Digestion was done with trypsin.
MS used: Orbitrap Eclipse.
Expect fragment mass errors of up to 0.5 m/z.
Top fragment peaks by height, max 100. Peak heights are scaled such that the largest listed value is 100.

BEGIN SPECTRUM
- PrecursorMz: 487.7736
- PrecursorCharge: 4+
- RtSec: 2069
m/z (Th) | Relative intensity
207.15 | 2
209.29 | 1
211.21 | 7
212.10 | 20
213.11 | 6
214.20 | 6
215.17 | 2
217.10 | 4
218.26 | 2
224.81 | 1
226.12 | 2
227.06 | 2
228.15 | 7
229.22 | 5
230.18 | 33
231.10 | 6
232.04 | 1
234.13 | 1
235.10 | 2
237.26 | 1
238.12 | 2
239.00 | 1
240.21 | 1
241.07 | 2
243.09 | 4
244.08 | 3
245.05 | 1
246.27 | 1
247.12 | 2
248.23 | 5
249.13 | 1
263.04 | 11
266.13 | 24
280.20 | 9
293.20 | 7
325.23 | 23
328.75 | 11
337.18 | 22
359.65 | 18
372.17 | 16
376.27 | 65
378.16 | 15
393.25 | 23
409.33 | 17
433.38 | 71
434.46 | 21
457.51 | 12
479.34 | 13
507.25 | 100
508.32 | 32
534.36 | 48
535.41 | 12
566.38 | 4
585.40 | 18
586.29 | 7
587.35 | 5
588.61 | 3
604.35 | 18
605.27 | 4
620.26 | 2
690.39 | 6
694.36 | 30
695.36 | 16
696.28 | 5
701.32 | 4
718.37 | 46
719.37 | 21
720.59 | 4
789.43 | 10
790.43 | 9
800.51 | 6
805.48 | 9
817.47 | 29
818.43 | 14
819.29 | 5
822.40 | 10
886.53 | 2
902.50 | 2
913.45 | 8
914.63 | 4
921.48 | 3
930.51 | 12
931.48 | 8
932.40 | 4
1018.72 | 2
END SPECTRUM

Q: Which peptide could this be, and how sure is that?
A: (tmt)-YNPNVLPVQC(cam)TGK(tmt) (0.99)

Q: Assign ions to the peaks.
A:
376.27	y1
393.25	b1
433.38	y2
434.46	y2 isotope
479.34	a2
507.25	b2
508.32	b2 isotope
534.36	y3
535.41	y3 isotope
566.38	y8 2+
604.35	b3
605.27	b3 isotope
690.39	a4
694.36	y4
695.36	y4 isotope
701.32	b4-NH3
718.37	b4
719.37	b4 isotope
789.43	a5
800.51	b5-NH3
805.48	y5-NH3
817.47	b5
818.43	b5 isotope
822.40	y5
921.48	y6
930.51	b6
931.48	b6 isotope

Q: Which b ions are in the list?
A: b1, b2, b3, b4, b5 and b6.

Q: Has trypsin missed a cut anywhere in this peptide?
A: None present.

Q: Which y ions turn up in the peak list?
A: y1, y2, y3, y4, y5, y6 and y8.

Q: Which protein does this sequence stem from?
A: Sodium/potassium-transporting ATPase subunit beta-1 (Atp1b1, P14094), residues 205 to 217.